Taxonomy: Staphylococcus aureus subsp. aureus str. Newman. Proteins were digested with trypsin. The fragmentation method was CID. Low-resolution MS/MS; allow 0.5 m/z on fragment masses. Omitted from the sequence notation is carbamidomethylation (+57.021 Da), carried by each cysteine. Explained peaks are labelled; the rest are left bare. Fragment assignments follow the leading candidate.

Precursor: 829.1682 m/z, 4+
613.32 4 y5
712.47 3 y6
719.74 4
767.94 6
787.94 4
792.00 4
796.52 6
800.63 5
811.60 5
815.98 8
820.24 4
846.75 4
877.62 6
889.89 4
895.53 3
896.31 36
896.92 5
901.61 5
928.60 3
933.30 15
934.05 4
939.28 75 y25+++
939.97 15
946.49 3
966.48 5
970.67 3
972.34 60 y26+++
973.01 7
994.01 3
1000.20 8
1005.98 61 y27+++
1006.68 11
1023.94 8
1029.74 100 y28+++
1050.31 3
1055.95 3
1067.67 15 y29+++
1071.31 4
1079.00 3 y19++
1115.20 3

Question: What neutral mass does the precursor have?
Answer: First m/z − 1.00728, then × 4: 3312.644 Da.

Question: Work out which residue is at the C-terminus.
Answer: R = arginine.

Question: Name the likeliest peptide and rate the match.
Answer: LNATVEGTELEHQSLADMIANLDK[Label:13C(6)15N(2)]VPEAMR[Label:13C(6)15N(4)]
Confidence: secure, 99%

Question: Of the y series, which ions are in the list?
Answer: y5, y6, y19, y25, y26, y27, y28 and y29.

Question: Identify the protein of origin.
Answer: Superoxide dismutase [Mn/Fe] 2 (sodM, P66830), residues 39 to 68.

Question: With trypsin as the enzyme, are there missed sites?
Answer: Missed cleavages: none.